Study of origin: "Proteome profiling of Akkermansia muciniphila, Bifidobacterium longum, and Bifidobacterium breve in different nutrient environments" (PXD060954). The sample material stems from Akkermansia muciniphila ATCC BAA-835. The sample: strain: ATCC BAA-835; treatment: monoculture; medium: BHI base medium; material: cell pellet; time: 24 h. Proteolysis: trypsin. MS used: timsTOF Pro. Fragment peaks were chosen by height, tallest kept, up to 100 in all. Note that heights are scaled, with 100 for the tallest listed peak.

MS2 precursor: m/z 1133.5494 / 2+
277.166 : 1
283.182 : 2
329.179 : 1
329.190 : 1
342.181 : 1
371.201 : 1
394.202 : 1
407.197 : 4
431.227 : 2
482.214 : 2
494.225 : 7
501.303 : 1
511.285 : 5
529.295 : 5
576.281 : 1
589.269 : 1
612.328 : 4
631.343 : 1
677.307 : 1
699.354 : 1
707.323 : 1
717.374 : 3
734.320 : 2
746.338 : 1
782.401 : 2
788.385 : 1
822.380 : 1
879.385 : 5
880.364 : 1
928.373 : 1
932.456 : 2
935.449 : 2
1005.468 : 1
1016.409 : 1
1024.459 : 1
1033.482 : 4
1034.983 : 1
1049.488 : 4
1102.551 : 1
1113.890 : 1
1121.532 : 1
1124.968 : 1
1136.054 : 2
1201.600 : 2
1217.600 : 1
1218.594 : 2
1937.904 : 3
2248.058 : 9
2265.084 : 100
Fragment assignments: y3+ +MEK = 407.20; y4+ +S = 494.23; y8+ = 879.39; y10+ +GI = 1049.49; y19+ = 1937.90; y21++ +GA = 1033.48; b4+ = 329.18; b6+ +TV = 529.30; b8+ +TS = 717.37; b13+ = 1217.60; b6-H2O+ = 511.29; b7-H2O+ = 612.33; a6+ = 501.30
Rank 1: TVGATVTSTN[Deamidated]GQVGIGDNVSMEK, probability 80%; alternatively TVGATVTSTNGQ[Deamidated]VGIGDNVSMEK, probability 5%
Too few site-determining ions to place the modification firmly.
Source protein: Outer membrane autotransporter barrel domain protein (Amuc_0687, B2UPY9) | Position in protein: 144-166